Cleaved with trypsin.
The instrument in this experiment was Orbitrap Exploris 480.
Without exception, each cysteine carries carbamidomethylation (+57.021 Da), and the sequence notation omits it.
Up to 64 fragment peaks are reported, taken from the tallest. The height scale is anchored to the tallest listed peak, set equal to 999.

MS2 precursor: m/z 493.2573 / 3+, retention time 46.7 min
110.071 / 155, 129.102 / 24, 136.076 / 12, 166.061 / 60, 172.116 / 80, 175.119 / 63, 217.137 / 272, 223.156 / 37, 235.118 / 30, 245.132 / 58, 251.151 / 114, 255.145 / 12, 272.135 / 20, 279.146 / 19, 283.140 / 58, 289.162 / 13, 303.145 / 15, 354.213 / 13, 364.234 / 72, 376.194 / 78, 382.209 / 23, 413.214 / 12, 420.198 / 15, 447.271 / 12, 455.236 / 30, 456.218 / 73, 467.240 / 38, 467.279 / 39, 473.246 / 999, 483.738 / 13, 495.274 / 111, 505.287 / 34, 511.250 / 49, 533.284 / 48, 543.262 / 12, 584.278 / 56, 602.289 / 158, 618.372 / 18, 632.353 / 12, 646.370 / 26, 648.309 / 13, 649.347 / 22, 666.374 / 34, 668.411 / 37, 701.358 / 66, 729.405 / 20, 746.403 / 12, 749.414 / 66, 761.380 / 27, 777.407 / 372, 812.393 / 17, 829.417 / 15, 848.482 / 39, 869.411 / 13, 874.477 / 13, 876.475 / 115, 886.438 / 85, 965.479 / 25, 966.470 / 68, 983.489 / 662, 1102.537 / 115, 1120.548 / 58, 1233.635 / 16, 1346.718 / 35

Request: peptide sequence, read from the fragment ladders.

Precursor (3+) at m/z 493.2573: neutral mass 1476.750 Da.

y series, read from the C-terminus, beginning at water plus a proton (19.018):
y1 175.119: +156.101 = R
y2 289.162: +114.043 = N
y3 376.194: +87.032 = S
y4 473.246: +97.052 = P
y5 602.289: +129.043 = E
y6 701.358: +99.069 = V
y7 829.417: +128.059 = Q
y8 886.438: +57.021 = G
y9 983.489: +97.051 = P
y10 1120.548: +137.059 = H
y11 1233.635: +113.087 = L/I
y12 1346.718: +113.083 = L/I
Going from the last y ion to the whole peptide (MH+): 131.04 = M

b series | from N-terminus | start H+ (1.007):
b2 245.132: +244.125 = a mass that would fit F + P, or L/I + M
b4 495.274: +250.142 = a mass that would fit H + L/I
b6 649.347: +154.073 = a mass that would fit G + P
b7 777.407: +128.060 = Q
b8 876.475: +99.068 = V

Result: MIIHPGQVEPSNR, 1476.751 Da (calculated). Note that the steps do not separate L from I.

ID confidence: 0.99
Fragment ions: 175.119: y1+ +R | 289.162: y2+ +N | 376.194: y3+ +S | 473.246: y4+ +P | 602.289: y5+ +E | 701.358: y6+ +V | 829.417: y7+ +Q | 886.438: y8+ +G | 983.489: y9+ +P | 1120.548: y10+ +H | 1233.635: y11+ +I | 1346.718: y12+ +I | 245.132: b2+ +MI | 495.274: b4+ +IH | 649.347: b6+ +PG | 777.407: b7+ +Q | 876.475: b8+ +V | 272.135: y2-NH3+ | 455.236: y4-H2O+ | 456.218: y4-NH3+ | 584.278: y5-H2O+ | 812.393: y7-NH3+ | 869.411: y8-NH3+ | 965.479: y9-H2O+ | 966.470: y9-NH3+ | 483.738: y9-NH3++ | 1102.537: y10-H2O+ | 217.137: a2+ | 467.279: a4+ | 749.414: a7+ | 848.482: a8+ | 223.156: int. IH-CO | 235.118: int. HP | 251.151: int. IH | 283.140: int. PGQ | 364.234: int. IIH | 382.209: int. PGQV | 420.198: int. HPGQ | 511.250: int. PGQVE | 110.071: immonium H